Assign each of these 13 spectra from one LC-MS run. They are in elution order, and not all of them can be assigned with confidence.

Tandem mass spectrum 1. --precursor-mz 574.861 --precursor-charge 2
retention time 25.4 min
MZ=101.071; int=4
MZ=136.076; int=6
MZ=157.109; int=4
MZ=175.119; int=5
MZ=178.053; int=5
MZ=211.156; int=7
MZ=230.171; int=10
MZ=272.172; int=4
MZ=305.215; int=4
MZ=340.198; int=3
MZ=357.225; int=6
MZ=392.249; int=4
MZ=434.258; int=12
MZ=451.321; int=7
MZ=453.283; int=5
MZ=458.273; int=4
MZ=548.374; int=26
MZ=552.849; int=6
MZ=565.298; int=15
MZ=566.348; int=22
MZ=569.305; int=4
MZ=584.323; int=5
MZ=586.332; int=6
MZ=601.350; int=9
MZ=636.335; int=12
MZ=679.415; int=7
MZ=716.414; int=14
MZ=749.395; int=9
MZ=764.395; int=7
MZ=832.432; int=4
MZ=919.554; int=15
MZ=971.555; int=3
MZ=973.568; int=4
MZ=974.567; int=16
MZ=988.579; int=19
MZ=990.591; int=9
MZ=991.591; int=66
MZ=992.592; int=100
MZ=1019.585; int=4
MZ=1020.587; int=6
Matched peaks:
451.321  y1
548.374  y2
679.415  y3
357.225  b3
601.350  b5
340.198  b3-NH3
453.283  b4-NH3
584.323  b5-NH3
566.348  p-NH3++
305.215  intact tag
Best hit: RVTIMPK(+304.21)
Certainty: almost certain, 98%

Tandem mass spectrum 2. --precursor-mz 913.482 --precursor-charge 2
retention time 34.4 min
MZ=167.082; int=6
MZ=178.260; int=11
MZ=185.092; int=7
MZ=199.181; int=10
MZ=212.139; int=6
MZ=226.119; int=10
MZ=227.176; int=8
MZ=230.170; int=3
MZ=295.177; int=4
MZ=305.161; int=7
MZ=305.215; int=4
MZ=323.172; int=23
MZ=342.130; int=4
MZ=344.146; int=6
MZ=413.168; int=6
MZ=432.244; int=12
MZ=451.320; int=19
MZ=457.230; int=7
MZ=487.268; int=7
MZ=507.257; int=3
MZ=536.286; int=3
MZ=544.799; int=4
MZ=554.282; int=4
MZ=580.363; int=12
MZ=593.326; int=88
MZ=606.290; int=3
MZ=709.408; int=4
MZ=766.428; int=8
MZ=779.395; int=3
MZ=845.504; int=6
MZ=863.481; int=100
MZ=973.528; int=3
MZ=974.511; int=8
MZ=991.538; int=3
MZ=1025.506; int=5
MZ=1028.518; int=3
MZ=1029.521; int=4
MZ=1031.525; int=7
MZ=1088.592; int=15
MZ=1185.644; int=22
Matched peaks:
451.320  y1
580.363  y2
709.408  y3
766.428  y4
863.481  y5
991.538  y6
1088.592  y7
544.799  y7++
1185.644  y8
593.326  y8++
227.176  b2
457.230  b4
554.282  b5
973.528  y6-H2O
974.511  y6-NH3
536.286  y7-NH3++
199.181  a2
167.082  internal-PS-H2O
185.092  internal-PS
226.119  internal-PQ
323.172  internal-PPQ
344.146  internal-LDD
413.168  internal-PGEE
507.257  internal-PSPPQ
606.290  internal-PPQPGE
305.215  intact tag
Best hit: ILDDPSPPQPGEEK(+304.21)
Certainty: almost certain, 99%

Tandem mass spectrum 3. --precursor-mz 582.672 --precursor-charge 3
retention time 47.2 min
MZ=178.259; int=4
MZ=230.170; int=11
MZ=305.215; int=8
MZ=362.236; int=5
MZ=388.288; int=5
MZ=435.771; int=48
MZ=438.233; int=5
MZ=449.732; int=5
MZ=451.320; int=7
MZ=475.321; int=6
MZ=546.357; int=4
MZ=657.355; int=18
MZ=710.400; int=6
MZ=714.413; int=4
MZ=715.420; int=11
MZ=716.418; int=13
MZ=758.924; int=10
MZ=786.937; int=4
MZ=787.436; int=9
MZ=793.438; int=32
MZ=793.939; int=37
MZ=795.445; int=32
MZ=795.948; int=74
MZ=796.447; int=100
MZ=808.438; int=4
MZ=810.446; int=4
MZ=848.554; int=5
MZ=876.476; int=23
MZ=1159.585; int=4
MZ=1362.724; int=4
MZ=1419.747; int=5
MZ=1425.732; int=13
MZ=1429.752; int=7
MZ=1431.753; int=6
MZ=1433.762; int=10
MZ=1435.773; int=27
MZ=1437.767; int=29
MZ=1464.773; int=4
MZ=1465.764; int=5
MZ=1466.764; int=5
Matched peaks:
451.320  y1
848.554  y5
362.236  b1
475.321  b2
546.357  b3
305.215  intact tag
Best hit: (+304.21)-GIATNDVGIQK(+304.21), carrying a sodium ion in place of a proton (+21.982 Da) at an undetermined site
Certainty: about even, 40%

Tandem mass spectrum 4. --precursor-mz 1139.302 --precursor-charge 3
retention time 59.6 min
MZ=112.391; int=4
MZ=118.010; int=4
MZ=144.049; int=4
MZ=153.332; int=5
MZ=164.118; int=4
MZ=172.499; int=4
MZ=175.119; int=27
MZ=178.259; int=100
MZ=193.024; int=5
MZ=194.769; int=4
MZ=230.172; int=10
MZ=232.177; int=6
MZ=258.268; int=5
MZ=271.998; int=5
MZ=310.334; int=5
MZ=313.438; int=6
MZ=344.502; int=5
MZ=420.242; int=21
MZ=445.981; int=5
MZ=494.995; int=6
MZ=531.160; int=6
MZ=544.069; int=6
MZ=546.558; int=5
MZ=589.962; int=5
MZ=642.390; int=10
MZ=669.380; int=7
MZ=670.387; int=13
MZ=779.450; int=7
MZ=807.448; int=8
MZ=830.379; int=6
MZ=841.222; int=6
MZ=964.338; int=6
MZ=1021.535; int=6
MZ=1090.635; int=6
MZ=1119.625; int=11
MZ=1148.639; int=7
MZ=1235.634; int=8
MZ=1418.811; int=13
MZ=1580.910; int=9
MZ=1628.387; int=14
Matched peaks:
175.119  y1
1119.625  y6
1418.811  y9
1090.635  y13++
420.242  b1
670.387  b3
807.448  b4
1021.535  b6
1235.634  b8
1148.639  b15++
642.390  a3
779.450  a4
Best hit: (+304.21)-DLHHVDVDK(+304.21)TEVSLVWNK(+304.21)PDR selected as M+1
Certainty: highly likely, 90%

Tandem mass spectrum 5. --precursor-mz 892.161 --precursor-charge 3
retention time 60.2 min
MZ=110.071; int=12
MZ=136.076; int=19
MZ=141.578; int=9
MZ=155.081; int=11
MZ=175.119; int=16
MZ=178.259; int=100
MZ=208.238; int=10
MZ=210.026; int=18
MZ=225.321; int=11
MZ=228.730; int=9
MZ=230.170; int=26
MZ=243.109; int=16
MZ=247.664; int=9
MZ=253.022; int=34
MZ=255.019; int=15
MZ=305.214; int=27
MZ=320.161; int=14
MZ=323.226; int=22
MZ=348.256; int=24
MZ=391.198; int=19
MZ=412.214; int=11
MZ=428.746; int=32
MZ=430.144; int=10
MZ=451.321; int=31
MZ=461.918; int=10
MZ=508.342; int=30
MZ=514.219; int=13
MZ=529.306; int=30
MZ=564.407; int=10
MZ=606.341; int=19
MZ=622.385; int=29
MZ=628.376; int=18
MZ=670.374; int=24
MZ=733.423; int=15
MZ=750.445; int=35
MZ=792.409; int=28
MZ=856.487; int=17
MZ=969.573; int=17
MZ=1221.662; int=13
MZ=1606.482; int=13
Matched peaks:
451.321  y1
508.342  y2
622.385  y3
750.445  y4
529.306  b2
628.376  b3
856.487  b5
428.746  b5++
969.573  b6
606.341  b8++
670.374  b9++
733.423  y4-NH3
110.071  H immonium
305.214  intact tag
Best hit: (+304.21)-SHVLDLQNQLDNQIQNGK(+304.21) selected as M+2
Certainty: highly likely, 95%

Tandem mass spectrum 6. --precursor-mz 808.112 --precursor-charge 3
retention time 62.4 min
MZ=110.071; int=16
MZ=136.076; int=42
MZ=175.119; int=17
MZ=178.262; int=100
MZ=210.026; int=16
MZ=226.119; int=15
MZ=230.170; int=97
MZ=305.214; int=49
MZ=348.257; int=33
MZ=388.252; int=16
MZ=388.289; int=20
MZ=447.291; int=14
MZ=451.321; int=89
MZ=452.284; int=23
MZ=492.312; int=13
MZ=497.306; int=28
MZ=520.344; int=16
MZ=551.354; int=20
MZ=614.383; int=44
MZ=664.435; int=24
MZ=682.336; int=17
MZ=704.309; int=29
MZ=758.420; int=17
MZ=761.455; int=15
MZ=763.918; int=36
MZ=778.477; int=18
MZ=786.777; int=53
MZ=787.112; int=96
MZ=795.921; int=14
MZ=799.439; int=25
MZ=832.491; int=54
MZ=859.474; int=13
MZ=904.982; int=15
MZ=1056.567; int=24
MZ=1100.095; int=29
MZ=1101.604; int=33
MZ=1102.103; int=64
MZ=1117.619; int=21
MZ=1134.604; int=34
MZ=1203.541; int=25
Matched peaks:
451.321  y1
614.383  y2
761.455  y3
832.491  y4
1117.619  y7
795.921  b8++
904.982  b10++
786.777  p-CH4SO+++
136.076  Y immonium
305.214  intact tag
787.112  p-CH4SO+++ isotope
Best hit: (+304.21)-M(+15.99)YK(+304.21)EEGLN(+0.98)AFYK(+304.21)
Certainty: more likely than not, 70%

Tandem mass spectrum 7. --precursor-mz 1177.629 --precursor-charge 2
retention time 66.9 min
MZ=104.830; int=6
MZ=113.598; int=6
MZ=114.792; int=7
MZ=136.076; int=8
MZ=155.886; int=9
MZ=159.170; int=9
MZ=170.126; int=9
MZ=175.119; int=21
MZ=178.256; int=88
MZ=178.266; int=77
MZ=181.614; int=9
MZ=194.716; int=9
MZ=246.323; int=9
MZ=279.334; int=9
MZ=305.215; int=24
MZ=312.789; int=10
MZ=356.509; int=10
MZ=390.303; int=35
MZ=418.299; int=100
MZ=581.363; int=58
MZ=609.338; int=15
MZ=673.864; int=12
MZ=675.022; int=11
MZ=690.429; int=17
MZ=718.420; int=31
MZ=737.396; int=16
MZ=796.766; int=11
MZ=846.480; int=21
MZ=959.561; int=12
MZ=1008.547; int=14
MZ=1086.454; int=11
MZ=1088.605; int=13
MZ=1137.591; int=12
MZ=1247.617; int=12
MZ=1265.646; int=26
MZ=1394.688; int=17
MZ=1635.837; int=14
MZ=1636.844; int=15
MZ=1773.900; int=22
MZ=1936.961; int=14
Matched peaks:
175.119  y1
609.338  y5
737.396  y6
1008.547  y9
1137.591  y10
1265.646  y11
1394.688  y12
1635.837  y14
418.299  b1
581.363  b2
718.420  b3
846.480  b4
959.561  b5
1088.605  b6
390.303  a1
690.429  a3
136.076  Y immonium
305.215  intact tag
1636.844  y14 isotope
Best hit: (+304.21)-LYHQLEQETGIQTGYLR selected as M+1
Certainty: almost certain, 99%

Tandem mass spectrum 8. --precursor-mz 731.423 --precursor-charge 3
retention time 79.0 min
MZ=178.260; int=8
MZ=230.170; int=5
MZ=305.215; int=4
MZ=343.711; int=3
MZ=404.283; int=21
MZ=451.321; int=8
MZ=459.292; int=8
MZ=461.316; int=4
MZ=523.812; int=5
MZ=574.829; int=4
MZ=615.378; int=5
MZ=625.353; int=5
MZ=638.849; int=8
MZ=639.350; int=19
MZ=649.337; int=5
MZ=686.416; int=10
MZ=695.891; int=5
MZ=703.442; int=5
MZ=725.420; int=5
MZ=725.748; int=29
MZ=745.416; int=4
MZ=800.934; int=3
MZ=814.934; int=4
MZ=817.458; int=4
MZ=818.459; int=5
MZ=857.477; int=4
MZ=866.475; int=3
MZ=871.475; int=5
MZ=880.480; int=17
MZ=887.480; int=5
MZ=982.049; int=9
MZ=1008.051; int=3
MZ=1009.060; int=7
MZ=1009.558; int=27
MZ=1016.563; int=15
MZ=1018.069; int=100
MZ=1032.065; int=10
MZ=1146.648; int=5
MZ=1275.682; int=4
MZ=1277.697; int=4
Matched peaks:
451.321  y1
523.812  y6++
745.416  y10++
866.475  y12++
461.316  b1
703.442  b3
1146.648  b7
649.337  b8++
814.934  b11++
871.475  b12++
800.934  y11-H2O++
857.477  y12-H2O++
686.416  b3-NH3
343.711  b3-NH3++
725.420  p-H2O+++
725.748  p-NH3+++
305.215  intact tag
Best hit: (+304.21)-RIESLNEEIAFLK(+304.21) and a sodium ion in place of a proton (+21.982 Da), position not fixed by the fragments
Certainty: highly likely, 90%

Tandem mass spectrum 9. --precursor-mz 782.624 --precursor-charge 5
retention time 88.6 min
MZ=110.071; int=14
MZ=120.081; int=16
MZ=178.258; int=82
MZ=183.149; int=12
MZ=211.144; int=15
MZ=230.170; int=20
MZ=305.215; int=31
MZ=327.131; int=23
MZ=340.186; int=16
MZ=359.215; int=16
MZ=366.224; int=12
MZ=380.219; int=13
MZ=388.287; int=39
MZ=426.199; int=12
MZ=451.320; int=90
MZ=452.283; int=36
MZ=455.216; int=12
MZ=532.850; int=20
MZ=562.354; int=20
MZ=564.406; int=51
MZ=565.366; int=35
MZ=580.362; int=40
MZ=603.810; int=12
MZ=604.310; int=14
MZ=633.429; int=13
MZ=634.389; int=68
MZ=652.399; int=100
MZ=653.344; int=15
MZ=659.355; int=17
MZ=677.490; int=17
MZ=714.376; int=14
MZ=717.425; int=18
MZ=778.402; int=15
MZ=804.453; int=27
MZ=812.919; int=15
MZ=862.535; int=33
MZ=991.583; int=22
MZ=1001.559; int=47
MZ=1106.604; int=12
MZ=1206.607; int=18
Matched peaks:
451.320  y1
580.362  y2
717.425  y3
359.215  y3++
804.453  y4
1206.607  y7
603.810  y7++
653.344  y8++
812.919  y11++
452.283  b1
565.366  b2
652.399  b3
862.535  b5
991.583  b6
1106.604  b7
562.354  y2-H2O
634.389  b3-H2O
183.149  internal-PL-CO
211.144  internal-PL
340.186  internal-PLE
455.216  internal-PLED
633.429  internal-TVK(+304.21)
110.071  H immonium
120.081  F immonium
305.215  intact tag
604.310  y7++ isotope
Best hit: (+304.21)-FISPLEDQTVK(+304.21)EGQTATFVC(+57.02)ELSHEK(+304.21) selected as M+3
Certainty: highly likely, 95%

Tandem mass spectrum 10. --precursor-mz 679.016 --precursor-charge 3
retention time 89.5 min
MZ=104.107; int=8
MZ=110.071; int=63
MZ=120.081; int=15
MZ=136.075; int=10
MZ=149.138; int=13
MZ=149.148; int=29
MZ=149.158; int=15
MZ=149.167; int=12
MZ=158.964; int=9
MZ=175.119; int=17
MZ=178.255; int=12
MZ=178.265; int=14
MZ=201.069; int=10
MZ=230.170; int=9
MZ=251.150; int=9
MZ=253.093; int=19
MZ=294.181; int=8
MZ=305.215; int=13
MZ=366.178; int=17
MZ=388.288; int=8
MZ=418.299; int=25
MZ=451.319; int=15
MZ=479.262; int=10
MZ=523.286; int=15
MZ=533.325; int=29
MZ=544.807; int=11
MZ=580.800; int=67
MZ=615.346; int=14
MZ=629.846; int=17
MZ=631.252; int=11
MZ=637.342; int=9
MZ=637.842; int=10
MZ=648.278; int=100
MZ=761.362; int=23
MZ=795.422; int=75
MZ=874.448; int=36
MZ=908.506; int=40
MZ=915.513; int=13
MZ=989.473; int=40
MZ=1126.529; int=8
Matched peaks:
175.119  y1
648.278  y5
761.362  y6
874.448  y7
989.473  y8
1126.529  y9
418.299  b1
533.325  b2
795.422  b4
908.506  b5
523.286  b6++
580.800  b7++
637.342  b8++
631.252  y5-NH3
251.150  internal-LH
253.093  internal-HD
366.178  internal-DLH
479.262  internal-LHDL
110.071  H immonium
120.081  F immonium
305.215  intact tag
637.842  b8++ isotope
Best hit: (+304.21)-IDFDLHDLIPSC(+57.02)ER selected as M+1
Certainty: almost certain, 99%

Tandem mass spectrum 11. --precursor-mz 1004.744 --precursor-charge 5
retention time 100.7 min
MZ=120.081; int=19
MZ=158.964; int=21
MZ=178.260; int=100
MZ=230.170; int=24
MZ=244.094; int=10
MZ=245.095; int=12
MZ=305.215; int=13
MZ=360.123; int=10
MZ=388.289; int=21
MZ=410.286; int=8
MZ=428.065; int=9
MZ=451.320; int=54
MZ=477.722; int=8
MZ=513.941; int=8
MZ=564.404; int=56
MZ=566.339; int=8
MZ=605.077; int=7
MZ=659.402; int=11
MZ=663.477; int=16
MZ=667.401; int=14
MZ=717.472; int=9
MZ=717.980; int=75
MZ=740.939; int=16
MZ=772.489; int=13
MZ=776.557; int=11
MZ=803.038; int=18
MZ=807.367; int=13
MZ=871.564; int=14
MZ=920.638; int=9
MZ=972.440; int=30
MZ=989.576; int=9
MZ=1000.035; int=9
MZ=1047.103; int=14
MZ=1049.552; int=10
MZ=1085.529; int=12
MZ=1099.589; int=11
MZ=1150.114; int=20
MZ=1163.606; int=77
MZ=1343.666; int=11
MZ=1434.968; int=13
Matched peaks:
451.320  y1
564.404  y2
663.477  y3
776.557  y4
717.980  y7++
803.038  y9++
1047.103  y13++
972.440  b6
1085.529  b7
1049.552  b16++
1163.606  b18++
807.367  b5-H2O
244.094  internal-DQ
245.095  internal-PM(+15.99)
360.123  internal-PM(+15.99)D
659.402  internal-PEK(+304.21)
772.489  internal-LPEK(+304.21)
120.081  F immonium
305.215  intact tag
Best hit: (+304.21)-C(+57.02)SEGSFLLTTFPRPVTVEPM(+15.99)DQLDDEEGLPEK(+304.21)LVIK(+304.21) selected as M+1
Certainty: more likely than not, 75%
Alternative assignments: (+304.21)-C(+57.02)SEGSFLLTTFPRPVTVEP(+15.99)MDQLDDEEGLPEK(+304.21)LVIK(+304.21) selected as M+1 [less likely, 10%]
Too few site-determining ions to place the modification firmly.

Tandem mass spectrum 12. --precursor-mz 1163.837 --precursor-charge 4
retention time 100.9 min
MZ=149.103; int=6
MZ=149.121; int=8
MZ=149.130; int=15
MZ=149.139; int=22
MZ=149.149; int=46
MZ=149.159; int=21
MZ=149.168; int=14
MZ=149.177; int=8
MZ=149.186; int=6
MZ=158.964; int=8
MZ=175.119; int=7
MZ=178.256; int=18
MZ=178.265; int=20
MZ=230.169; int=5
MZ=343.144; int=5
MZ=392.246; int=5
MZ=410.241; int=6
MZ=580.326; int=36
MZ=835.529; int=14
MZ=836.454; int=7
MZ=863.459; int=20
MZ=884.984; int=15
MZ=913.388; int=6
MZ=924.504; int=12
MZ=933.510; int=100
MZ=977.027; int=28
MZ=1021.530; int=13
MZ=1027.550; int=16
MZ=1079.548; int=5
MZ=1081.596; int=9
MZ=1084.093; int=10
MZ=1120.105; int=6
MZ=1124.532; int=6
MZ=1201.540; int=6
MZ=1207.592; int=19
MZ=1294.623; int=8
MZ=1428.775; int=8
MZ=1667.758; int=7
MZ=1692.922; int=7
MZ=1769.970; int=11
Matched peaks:
175.119  y1
835.529  y4
1081.596  y6
1428.775  y9
836.454  y12++
884.984  y13++
933.510  y14++
977.027  y15++
1027.550  y16++
1084.093  y17++
392.246  b1
580.326  b3
863.459  b5
1021.530  b7
1207.592  b9
1294.623  b10
924.504  y14-H2O++
Best hit: (+304.21)-SSTPWASGESQTSGIC(+57.02)SLEGSALTSPPGSVSFIMDEVK(+304.21)R selected as M+1
Certainty: highly likely, 90%

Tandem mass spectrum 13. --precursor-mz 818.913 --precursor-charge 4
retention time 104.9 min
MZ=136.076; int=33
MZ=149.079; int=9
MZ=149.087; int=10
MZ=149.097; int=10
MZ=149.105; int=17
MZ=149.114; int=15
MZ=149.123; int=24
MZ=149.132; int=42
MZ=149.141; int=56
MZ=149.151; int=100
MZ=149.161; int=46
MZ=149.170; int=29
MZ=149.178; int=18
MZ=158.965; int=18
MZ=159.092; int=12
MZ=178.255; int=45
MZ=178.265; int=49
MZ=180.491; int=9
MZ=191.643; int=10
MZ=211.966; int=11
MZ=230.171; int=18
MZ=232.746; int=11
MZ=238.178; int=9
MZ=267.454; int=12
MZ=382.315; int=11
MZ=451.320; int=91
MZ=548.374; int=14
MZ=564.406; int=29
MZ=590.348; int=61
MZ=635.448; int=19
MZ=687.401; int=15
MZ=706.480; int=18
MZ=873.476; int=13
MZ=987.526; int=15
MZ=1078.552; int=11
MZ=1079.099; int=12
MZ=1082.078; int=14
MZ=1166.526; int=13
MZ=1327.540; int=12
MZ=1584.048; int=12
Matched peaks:
451.320  y1
564.406  y2
635.448  y3
706.480  y4
590.348  b3
687.401  b4
873.476  b5
987.526  b7
136.076  Y immonium
159.092  W immonium
Best hit: (+304.21)-VADPWGGSYMM(+15.99)ESLTNDVYEAALK(+304.21) selected as M+1
Certainty: about even, 45%
Alternative assignments: (+304.21)-VADPWGGSYM(+15.99)MESLTNDVYEAALK(+304.21) selected as M+1 [about even, 45%]
Too few site-determining ions to place the modification firmly.

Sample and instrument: The sample was obtained from Mus musculus. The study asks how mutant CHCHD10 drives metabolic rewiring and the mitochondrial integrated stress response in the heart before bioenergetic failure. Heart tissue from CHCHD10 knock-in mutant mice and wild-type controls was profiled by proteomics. Recorded for this sample: material: heart. Digestion protease: trypsin. Fragmentation was carried out by HCD, with Orbitrap Fusion Lumos as the instrument.